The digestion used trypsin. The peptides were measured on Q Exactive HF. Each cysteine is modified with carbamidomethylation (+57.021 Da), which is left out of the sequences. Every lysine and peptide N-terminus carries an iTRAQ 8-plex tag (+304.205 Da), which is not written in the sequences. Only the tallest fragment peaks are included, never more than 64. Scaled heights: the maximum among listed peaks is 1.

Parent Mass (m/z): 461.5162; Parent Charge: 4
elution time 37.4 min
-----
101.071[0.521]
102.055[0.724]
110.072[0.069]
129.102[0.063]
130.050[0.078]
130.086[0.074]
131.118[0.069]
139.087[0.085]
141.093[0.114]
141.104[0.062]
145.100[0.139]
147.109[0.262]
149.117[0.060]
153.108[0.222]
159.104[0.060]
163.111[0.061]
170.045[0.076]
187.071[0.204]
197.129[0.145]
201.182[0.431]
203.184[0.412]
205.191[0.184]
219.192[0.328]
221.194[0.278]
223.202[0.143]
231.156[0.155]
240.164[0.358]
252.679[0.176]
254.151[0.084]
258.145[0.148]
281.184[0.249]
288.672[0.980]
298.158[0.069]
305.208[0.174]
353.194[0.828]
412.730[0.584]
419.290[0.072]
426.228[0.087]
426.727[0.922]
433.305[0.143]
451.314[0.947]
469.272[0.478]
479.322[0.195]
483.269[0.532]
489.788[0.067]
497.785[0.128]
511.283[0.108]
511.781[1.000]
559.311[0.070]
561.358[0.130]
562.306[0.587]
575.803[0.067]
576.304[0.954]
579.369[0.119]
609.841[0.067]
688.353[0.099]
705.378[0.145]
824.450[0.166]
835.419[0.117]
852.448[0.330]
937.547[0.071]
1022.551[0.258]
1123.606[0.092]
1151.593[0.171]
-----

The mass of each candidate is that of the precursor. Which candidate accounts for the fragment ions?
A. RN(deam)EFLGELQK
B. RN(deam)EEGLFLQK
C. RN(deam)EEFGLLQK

A - RN(deam)EFLGELQK. A count of matched b and y ions gives 13 for A, 8 for B and 8 for C.

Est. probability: 0.99
Peak annotations: [(101.07, "Imm-Q"), (102.06, "Imm-E"), (187.07, "GE internal"), (231.16, "b1 2+"), (288.67, "b2 2+"), (353.19, "b3 2+"), (426.73, "b4 2+"), (433.31, "y1-H2O"), (451.31, "y1"), (483.27, "b5 2+"), (511.78, "b6 2+"), (559.31, "b2-NH3"), (576.30, "b7 2+"), (579.37, "y2"), (688.35, "b3-NH3"), (705.38, "b3"), (824.45, "a4"), (835.42, "b4-NH3"), (852.45, "b4"), (1022.55, "b6"), (1151.59, "b7")]